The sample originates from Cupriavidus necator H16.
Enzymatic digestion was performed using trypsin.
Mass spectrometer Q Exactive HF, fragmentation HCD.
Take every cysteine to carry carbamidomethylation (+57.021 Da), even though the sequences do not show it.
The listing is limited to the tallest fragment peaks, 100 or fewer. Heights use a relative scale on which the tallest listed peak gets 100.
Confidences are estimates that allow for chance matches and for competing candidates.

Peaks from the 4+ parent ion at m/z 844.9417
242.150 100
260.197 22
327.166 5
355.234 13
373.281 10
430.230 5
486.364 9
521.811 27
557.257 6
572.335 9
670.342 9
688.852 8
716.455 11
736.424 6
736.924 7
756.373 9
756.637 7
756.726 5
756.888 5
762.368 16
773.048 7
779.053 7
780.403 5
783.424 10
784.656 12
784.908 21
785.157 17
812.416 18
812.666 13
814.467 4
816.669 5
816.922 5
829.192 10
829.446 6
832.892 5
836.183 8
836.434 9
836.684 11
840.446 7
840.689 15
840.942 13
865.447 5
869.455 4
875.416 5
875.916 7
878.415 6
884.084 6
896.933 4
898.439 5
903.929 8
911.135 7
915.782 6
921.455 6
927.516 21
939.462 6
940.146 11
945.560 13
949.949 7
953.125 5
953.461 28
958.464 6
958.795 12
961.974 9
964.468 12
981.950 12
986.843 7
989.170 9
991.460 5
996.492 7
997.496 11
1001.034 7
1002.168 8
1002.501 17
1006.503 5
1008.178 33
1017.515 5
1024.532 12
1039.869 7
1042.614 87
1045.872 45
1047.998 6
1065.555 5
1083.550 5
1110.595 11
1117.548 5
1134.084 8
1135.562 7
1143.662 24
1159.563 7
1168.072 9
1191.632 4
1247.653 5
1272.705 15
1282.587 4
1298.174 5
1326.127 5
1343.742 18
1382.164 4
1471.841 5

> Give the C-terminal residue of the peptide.
Lysine, K.

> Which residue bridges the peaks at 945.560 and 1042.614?
With a residue mass of 97.053, proline (P) matches the gap of 97.054.

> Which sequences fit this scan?
LQLGFSHDVIHEM(ox)PEGVKAETPTQTEIIIK
ID confidence: very high

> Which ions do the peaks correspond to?
242.15 [b2], 260.20 [y2], 327.17 [int. PTQ], 355.23 [b3], 373.28 [y3], 430.23 [int. KAET], 486.36 [y4], 521.81 [y9^2], 557.26 [int. PTQTE], 572.34 [y10^2], 670.34 [int. PTQTEI], 688.85 [b12^2], 716.46 [y6], 736.42 [y13^2], 736.92 [y13^2 iso1], 762.37 [b13^2], 779.05 [b21^3], 784.66 [y28^4], 784.91 [y28^4 iso1], 785.16 [y28^4 iso2], 814.47 [y15^2], 816.67 [y29^4], 816.92 [y29^4 iso1], 840.45 [parent-H2O^4], 840.69 [parent-NH3^4], 840.94 [parent-NH3^4 iso1], 865.45 [y23^3], 875.42 [b15^2], 875.92 [b15^2 iso1], 898.44 [b8], 903.93 [b16^2], 911.14 [y24^3], 921.46 [b25^3], 927.52 [y17^2], 940.15 [y25^3], 945.56 [y8], 953.46 [b17^2], 964.47 [b26^3], 989.17 [y26^3], 1001.03 [y18^2], 1002.17 [b27^3], 1002.50 [b27^3 iso1], 1008.18 [y27^3], 1017.52 [b18^2], 1042.61 [y9], 1045.87 [y28^3], 1065.56 [y19^2], 1110.60 [b10], 1117.55 [b20^2], 1134.08 [y20^2], 1143.66 [y10], 1159.56 [b21-NH3^2], 1168.07 [b21^2], 1247.65 [b11], 1272.71 [y11], 1343.74 [y12], 1471.84 [y13]